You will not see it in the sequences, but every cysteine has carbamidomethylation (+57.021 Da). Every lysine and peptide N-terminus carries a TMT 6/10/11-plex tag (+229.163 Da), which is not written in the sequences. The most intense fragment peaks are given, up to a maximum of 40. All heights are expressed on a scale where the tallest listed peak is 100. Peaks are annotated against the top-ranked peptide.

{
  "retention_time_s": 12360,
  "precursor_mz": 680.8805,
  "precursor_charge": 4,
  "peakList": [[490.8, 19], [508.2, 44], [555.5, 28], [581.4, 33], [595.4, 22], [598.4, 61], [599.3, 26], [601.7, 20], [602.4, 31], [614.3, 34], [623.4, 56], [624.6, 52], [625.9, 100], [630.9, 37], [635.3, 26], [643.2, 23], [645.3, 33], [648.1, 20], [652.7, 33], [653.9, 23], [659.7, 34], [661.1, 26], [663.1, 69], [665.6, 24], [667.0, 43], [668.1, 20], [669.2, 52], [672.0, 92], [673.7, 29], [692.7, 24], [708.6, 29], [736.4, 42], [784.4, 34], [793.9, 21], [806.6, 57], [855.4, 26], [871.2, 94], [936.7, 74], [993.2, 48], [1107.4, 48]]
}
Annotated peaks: 508.2 y4, 623.4 y5, 736.4 y6, 490.8 y8^2+, 555.5 y9^2+, 669.2 y11^2+, 708.6 y16^3+, 598.4 b4, 635.3 b8^2+, 692.7 b9^2+, 806.6 b11^2+, 871.2 b12^2+, 936.7 b13^2+, 993.2 b14^2+, 1107.4 b16^2+, 784.4 b17^3+, 599.3 b4 isotope
Putative peptide: IVGVPSEKDLDEMLLDHVPR
Assignment confidence: very high
PTMs: only the fixed ones; Molecular formula: C115[13C]8H204N28[15N]2O36S; Explained intensity: 47%; Bond coverage: 10 of 19; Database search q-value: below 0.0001; Precursor neutral mass: 2719.493 Da; Stretches of unproven order: I1-V4, P5-K8, L10-D11, V18-R20

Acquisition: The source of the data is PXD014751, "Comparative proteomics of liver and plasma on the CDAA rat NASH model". Sampled organism(s): Rattus norvegicus. Rats were fed a choline-deficient L-amino acid-defined (CDAA) diet with cholesterol to induce NASH or a choline-supplemented (CSAA) control diet, and liver and plasma were profiled by TMT proteomics at 12 weeks to find fibrosis-predictive plasma biomarkers. Healthy and diseased animals were distributed equally across TMT plexes, and the results were integrated with liver RNA-Seq and histology. The sample: strain: Han Wistar (RjHan:WI); time: 12 weeks on diet; diet: CDAA and CSAA animals mixed in one TMT plex. Protease: trypsin. Instrument and fragmentation method: Orbitrap Fusion Lumos, CID. Fragment tolerance: 0.5 m/z.